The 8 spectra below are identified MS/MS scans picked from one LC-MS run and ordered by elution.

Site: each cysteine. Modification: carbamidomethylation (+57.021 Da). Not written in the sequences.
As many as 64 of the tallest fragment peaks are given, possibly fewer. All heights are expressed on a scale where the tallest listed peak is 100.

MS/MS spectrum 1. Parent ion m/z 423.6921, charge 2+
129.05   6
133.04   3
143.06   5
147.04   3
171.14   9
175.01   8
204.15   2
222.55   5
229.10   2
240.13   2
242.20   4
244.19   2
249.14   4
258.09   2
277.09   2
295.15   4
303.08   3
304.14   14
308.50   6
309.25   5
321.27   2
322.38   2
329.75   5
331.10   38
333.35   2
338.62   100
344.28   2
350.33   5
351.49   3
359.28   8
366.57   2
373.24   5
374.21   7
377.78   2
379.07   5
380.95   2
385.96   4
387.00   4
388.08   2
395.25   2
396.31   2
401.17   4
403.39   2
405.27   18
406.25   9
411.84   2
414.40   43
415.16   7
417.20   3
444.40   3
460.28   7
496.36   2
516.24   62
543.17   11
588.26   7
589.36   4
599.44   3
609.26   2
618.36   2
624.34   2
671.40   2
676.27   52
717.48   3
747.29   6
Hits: {"VACPDER": 0.98}
Modifications: only the fixed ones | Monoisotopic mass: 845.3702 Da
Fragment annotation: 175.01 y1, 304.14 y2, 516.24 y4, 676.27 y5, 338.62 y5++, 747.29 y6, 171.14 b2, 331.10 b3, 543.17 b5, 401.17 y3-H2O, 143.06 a2, 303.08 a3, 414.40 precursor-H2O++

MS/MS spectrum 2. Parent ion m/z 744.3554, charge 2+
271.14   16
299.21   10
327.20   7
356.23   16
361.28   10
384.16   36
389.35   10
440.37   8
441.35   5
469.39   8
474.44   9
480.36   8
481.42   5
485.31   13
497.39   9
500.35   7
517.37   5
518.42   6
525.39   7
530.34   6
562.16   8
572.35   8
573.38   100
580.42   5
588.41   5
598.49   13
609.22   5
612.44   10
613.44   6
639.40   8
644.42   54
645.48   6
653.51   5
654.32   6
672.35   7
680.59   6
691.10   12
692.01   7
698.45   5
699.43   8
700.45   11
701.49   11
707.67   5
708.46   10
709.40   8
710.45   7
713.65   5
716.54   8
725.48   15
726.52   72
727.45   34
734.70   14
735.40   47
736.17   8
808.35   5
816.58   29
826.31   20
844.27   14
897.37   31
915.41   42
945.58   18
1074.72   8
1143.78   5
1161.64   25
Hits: {"YYSEEATAPTTVR": 0.99}
Modifications: none | Monoisotopic mass: 1486.6940 Da
Fragment annotation: 573.38 y5, 644.42 y6, 816.58 y8, 945.58 y9, 1074.72 y10, 1161.64 y11, 327.20 b2, 672.35 b5, 844.27 b7, 915.41 b8, 572.35 y11-H2O++, 654.32 b5-H2O, 826.31 b7-H2O, 897.37 b8-H2O, 299.21 a2, 735.40 precursor-H2O++, 645.48 y6 M+1

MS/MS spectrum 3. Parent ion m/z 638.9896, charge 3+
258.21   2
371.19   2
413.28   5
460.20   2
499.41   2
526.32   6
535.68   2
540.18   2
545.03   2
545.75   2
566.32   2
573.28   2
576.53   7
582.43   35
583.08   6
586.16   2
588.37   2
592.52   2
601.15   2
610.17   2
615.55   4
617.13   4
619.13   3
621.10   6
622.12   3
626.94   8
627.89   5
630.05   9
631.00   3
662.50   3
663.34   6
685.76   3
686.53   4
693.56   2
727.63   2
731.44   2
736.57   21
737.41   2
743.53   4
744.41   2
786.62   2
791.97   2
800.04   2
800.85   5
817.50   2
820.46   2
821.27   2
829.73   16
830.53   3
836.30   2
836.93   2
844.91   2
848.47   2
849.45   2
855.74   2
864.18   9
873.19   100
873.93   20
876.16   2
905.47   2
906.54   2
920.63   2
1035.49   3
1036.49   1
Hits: {"AVSWTDEEKETLLHTR": 0.99}
Modifications: none | Monoisotopic mass: 1913.9483 Da
Fragment annotation: 413.28 y3, 526.32 y4, 685.76 y11++, 736.57 y12++, 829.73 y13++, 873.19 y14++, 582.43 y14+++, 864.18 y14-H2O++, 630.05 b11-H2O++

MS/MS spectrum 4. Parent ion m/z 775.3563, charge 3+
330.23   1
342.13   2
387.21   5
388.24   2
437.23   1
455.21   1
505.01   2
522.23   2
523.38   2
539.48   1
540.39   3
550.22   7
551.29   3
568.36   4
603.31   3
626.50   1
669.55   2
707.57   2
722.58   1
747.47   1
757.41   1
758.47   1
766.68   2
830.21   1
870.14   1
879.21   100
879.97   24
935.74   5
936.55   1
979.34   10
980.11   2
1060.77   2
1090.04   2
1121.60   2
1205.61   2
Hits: {"FGYSIPSESTGECWAISAHPK": 0.90}
Modifications: only the fixed ones | Monoisotopic mass: 2323.0579 Da
Fragment annotation: 879.21 y16++, 935.74 y17++, 979.34 y18++, 707.57 y19+++, 568.36 b5, 550.22 b5-H2O, 540.39 a5, 551.29 b5-H2O M+1

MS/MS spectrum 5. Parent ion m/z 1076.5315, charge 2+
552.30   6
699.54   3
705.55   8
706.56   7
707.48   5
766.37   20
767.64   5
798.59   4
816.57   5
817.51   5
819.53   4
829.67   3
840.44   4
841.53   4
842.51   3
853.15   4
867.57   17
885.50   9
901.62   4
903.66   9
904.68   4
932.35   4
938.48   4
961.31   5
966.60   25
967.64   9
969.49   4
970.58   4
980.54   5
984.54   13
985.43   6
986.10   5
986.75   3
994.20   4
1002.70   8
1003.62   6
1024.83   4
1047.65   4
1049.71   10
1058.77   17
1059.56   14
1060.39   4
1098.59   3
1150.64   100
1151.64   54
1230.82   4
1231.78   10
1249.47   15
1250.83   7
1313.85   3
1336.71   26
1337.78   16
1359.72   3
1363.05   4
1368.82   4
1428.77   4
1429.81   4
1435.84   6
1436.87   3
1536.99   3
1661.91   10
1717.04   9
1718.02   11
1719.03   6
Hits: {"FPEIETVSVPSSLPYDESR": 0.90}
Modifications: none | Monoisotopic mass: 2151.0372 Da
Fragment annotation: 766.37 y6, 966.60 y8, 1150.64 y10, 1249.47 y11, 1336.71 y12, 1435.84 y13, 1536.99 y14, 816.57 b7, 903.66 b8, 1002.70 b9, 1231.78 y11-H2O, 699.54 b6-H2O, 798.59 b7-H2O, 885.50 b8-H2O, 984.54 b9-H2O, 1368.82 b13-H2O, 904.68 b8 M+1, 967.64 y8 M+1, 985.43 b9-H2O M+1, 1003.62 b9 M+1, 1151.64 y10 M+1, 1337.78 y12 M+1, 1436.87 y13 M+1

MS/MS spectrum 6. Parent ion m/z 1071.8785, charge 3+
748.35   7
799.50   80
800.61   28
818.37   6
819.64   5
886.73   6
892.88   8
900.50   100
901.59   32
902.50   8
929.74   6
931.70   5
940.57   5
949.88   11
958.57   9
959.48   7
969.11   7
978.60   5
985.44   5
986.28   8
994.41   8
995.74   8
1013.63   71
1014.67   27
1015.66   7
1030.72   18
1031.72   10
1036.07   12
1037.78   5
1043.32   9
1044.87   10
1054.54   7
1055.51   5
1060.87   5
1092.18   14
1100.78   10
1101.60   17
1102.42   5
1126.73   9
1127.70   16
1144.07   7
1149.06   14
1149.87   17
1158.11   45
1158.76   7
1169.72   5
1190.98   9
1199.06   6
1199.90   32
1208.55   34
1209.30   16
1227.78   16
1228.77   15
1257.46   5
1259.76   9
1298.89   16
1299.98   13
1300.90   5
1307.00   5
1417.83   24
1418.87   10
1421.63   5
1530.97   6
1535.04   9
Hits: {"LVDKFEQAVNDGDQDQIATLLTPVNDNLK": 0.90}
Modifications: none | Monoisotopic mass: 3212.6201 Da
Fragment annotation: 799.50 y7, 900.50 y8, 1013.63 y9, 1126.73 y10, 1227.78 y11, 1298.89 y12, 931.70 b8, 1030.72 b9, 1259.76 b11, 958.57 b17++, 1044.87 b19++, 1208.55 b22++, 940.57 y17-H2O++, 969.11 y18-H2O++, 1127.70 b10-NH3, 1092.18 b20-H2O++, 800.61 y7 M+1, 901.59 y8 M+1, 1014.67 y9 M+1, 1031.72 b9 M+1, 1228.77 y11 M+1, 1299.98 y12 M+1

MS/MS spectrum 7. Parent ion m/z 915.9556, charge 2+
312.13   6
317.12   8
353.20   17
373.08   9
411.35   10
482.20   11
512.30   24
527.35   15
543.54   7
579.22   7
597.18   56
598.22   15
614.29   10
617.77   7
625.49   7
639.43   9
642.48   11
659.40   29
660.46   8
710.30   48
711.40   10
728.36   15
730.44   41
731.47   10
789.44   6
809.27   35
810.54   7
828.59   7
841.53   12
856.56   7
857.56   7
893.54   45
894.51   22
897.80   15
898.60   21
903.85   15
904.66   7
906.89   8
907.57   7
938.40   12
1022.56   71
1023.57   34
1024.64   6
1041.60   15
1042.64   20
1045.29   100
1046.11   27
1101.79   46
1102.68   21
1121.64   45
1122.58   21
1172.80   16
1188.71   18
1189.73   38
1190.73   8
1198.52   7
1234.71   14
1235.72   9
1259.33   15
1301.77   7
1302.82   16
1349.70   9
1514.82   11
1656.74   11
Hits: {"[Gln->pyro-Glu]-QIQEDLVEYAFTVHR": 0.99}
Modifications: cyclisation to pyroglutamate on the N-terminus | Monoisotopic mass: 1829.8948 Da
Fragment annotation: 312.13 y2, 411.35 y3, 512.30 y4, 659.40 y5, 730.44 y6, 893.54 y7, 1022.56 y8, 1121.64 y9, 1234.71 y10, 617.77 y10++, 1349.70 y11, 353.20 b3, 482.20 b4, 597.18 b5, 710.30 b6, 809.27 b7, 938.40 b8, 1656.74 b14, 579.22 b5-H2O, 1301.77 b11-H2O, 906.89 precursor-H2O++, 598.22 b5 M+1, 660.46 y5 M+1, 711.40 b6 M+1, 731.47 y6 M+1, 894.51 y7 M+1, 1023.57 y8 M+1, 1122.58 y9 M+1, 1235.72 y10 M+1

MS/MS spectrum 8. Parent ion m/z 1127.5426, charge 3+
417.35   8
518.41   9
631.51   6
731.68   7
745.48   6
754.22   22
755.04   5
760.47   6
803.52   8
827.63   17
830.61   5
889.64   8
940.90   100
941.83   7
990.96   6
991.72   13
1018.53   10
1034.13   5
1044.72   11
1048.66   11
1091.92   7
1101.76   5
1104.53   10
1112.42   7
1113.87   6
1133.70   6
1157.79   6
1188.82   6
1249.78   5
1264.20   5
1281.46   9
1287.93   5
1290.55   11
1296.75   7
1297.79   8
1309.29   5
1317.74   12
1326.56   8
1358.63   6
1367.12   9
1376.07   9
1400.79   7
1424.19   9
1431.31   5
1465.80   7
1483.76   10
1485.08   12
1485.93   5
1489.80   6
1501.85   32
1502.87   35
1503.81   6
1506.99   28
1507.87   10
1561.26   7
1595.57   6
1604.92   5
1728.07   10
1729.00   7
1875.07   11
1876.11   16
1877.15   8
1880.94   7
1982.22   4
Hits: {"ELLFEVANQLENTPEFPLYDEEELTQNR": 0.99}
Modifications: none | Monoisotopic mass: 3379.6096 Da
Fragment annotation: 417.35 y3, 518.41 y4, 631.51 y5, 760.47 y6, 889.64 y7, 1018.53 y8, 1133.70 y9, 1296.75 y10, 1506.99 y12, 754.22 y12++, 827.63 y13++, 940.90 y15++, 990.96 y16++, 1290.55 y21++, 731.68 b6, 1044.72 b9, 1157.79 b10, 1400.79 b12, 1501.85 b13, 1728.07 b15, 1875.07 b16, 1376.07 b23++, 1489.80 y12-NH3, 1281.46 y21-H2O++, 1483.76 b13-H2O, 1034.13 b18-H2O++, 1502.87 b13 M+1, 1507.87 y12 M+1, 1729.00 b15 M+1, 1876.11 b16 M+1

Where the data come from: The origin of the sample is Bacillus subtilis subsp. subtilis str. 168. The sample: strain: 168 trp+; material: cells; extract: trypsin digest; method: LTQ Orbitrap Elite, CID. The protease here was trypsin. The data were collected using CID fragmentation. Fragment m/z values are accurate only to about 0.5.